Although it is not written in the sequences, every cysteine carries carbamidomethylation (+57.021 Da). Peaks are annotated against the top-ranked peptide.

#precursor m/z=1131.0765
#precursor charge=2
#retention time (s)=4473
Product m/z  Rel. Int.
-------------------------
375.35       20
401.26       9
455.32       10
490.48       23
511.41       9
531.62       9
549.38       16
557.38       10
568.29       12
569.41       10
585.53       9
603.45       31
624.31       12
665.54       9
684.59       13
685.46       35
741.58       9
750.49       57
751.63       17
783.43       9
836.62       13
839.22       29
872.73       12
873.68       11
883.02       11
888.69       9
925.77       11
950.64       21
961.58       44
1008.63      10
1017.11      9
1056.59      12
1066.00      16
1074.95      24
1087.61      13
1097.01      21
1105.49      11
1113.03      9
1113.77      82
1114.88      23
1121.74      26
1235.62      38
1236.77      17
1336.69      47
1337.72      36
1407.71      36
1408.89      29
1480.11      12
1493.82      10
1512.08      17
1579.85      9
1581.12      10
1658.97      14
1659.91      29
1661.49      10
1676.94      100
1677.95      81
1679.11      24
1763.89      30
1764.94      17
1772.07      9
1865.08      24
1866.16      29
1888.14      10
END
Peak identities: 375.35 [y3], 490.48 [y4], 603.45 [y5], 750.49 [y6], 950.64 [y8], 1121.74 [y10], 1235.62 [y11], 1336.69 [y12], 1407.71 [y13], 1579.85 [y15], 1676.94 [y16], 839.22 [y16^2+], 1763.89 [y17], 1865.08 [y18], 1074.95 [y21^2+], 585.53 [b6], 783.43 [b8], 925.77 [b10], 1512.08 [b16], 1658.97 [b17], 1772.07 [b18], 1659.91 [y16-17], 836.62 [b9-18], 1008.63 [b11-18], 1493.82 [b16-18], 557.38 [a6], 751.63 [y6 13C], 1236.77 [y11 13C], 1337.72 [y12 13C], 1408.89 [y13 13C], 1677.95 [y16 13C], 1764.94 [y17 13C], 1866.16 [y18 13C]
Proposed peptide: LPSVTSPTAATNGNTVFLDAER [very strong, 99%]
Error: +2.2 ppm | Backbone bonds with an ion: 15 of 21 | Source protein: Lipoprotein (MXAN_6381, Q1CYL8) | Organism: Myxococcus xanthus | Neutral mass: 2260.138 Da | Order not fixed by the main ion series: P2-V4, G13-N14, T15-V16, A20-R22

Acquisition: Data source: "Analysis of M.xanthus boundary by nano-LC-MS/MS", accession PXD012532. The sample is from Myxococcus xanthus DK 1622. The sample: strain: DK1622; material: colony cells from interaction zone; medium: CTT agar (1.5%); pairing: wild type with wild type (non-boundary); genotype: wild type. Protease used: trypsin. MS instrument: LTQ Orbitrap Velos | fragmentation: CID. Fragment tolerance: 0.5 m/z.